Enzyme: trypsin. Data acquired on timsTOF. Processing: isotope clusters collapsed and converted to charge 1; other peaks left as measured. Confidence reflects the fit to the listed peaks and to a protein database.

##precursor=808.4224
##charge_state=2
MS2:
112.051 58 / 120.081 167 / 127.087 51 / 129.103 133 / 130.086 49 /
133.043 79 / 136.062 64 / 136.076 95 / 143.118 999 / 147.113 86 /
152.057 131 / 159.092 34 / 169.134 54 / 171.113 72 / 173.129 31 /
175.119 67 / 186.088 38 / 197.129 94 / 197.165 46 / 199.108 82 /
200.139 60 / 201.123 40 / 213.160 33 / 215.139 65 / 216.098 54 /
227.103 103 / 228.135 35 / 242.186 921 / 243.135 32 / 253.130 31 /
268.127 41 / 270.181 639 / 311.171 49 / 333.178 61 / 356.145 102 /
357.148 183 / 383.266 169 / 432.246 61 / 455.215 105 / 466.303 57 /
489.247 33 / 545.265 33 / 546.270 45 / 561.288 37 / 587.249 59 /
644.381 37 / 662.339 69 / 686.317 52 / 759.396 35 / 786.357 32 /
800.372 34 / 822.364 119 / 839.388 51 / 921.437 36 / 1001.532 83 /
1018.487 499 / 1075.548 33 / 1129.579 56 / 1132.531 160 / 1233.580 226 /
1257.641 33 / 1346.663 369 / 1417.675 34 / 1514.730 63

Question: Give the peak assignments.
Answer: 129.103 y1-H2O, 130.086 y1-NH3, 133.043 C(cam) immonium, 143.118 a1, 147.113 y1, 169.134 int(PV-CO), 171.113 b1, 197.129 int(PV), 213.160 int(VL), 215.139 int(LT), 216.098 int(TN), 242.186 a2, 270.181 b2, 311.171 int(NPV), 333.178 y3, 383.266 b3, 432.246 y4, 466.303 b4-H2O, 561.288 y5, 587.249 int(PVC(+57.02)TE), 662.339 y6, 686.317 int(PVC(+57.02)TEV), 822.364 y7, 921.437 y8, 1018.487 y9, 1132.531 y10, 1233.580 y11, 1346.663 y12

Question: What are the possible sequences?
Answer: (+57.02)-IVLTNPVC(+57.02)TEVGEK
How sure: 85%
Other candidates: n/a

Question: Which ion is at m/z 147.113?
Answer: m/z: 147.113 | Ion: y1 | Description: the last residue (K), charge 1+

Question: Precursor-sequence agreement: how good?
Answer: Expected m/z 808.4216; deviation +1.0 ppm.